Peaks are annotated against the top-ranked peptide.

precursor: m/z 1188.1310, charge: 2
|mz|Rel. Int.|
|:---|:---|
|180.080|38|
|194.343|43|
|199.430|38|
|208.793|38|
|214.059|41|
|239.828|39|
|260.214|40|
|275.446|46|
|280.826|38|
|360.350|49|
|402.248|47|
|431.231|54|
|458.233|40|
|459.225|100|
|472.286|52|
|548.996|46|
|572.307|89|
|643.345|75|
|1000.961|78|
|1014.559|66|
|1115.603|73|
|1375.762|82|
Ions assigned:
mz,ion
472.29,y_4
1014.56,y_10
1115.60,y_11 +T
1375.76,y_13 +FL
459.23,b_4
572.31,b_5 +I
643.35,b_6 +A
431.23,a_4
Candidate peptides:
1) [Glu->pyro-Glu]-EALYIADEIFLTGTAAEITPVR 0.35

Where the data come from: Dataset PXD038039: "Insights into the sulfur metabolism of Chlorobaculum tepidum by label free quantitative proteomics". Biological source: Chlorobaculum tepidum TLS. Conditions of this sample: material: whole cell lysate; time: 40 hours post incubation. Digestion enzyme: trypsin. Peptide fragmentation: HCD.